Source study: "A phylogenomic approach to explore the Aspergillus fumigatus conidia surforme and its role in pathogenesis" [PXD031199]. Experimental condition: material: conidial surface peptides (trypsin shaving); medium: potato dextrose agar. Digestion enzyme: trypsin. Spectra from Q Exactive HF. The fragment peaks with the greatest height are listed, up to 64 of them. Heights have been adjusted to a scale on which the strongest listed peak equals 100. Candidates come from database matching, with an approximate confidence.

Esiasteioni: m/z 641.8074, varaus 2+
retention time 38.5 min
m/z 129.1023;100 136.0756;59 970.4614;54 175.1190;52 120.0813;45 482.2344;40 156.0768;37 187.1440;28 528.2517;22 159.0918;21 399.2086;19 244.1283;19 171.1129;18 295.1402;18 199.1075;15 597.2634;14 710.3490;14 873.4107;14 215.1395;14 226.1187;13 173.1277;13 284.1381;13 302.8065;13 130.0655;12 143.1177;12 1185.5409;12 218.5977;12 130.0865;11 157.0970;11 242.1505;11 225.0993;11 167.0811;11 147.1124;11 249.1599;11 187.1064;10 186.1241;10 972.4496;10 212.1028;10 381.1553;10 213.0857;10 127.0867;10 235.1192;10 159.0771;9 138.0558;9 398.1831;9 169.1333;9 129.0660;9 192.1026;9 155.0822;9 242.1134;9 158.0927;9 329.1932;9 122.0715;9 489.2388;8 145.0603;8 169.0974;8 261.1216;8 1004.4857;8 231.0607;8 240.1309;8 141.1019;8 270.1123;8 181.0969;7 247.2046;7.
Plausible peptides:
- PSQPYIDYGSR (confidence 99%)
Formula: C57H83N15O19 | Theoretical neutral mass: 1281.5990 Da | Intensity explained: 29% | Order not shown by the fragments: S2-Q3, Y8-S10
Ion assignments: 136.0756 immonium Y, 157.0970 a2, 158.0927 y1-NH3, 167.0811 b2-H2O, 175.1190 y1, 295.1402 b3-H2O, 482.2344 y4, 597.2634 y5, 710.3490 y6, 873.4107 y7, 970.4614 y8, 1185.5409 y10